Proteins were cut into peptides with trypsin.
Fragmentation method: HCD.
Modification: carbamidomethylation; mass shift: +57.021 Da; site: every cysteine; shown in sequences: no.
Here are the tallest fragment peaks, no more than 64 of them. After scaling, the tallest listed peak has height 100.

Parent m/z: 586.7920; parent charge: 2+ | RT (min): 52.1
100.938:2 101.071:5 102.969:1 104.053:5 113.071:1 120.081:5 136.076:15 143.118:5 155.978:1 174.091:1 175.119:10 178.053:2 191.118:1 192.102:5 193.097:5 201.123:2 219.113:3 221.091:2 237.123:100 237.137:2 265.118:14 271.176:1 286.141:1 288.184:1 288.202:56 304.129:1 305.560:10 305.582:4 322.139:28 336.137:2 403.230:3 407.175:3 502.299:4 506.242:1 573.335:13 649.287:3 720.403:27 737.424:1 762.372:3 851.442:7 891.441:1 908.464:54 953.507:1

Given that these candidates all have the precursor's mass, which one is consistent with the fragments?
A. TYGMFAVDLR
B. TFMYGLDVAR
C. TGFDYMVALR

A fits best.

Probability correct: 0.99
Ions assigned:
y1 175.119
y2 288.202
y3 403.230
y4 502.299
y5 573.335
y6 720.403
y7 851.442
y8 908.464
b2 265.118
b3 322.139
y2-NH3 271.176
y8-NH3 891.441
b3-H2O 304.129
a2 237.123
internal-FA-CO 191.118
internal-YG-CO 193.097
internal-FA 219.113
internal-YG 221.091
internal-AVD 286.141
internal-GMF 336.137
internal-GMFA 407.175
M immonium 104.053
F immonium 120.081
Y immonium 136.076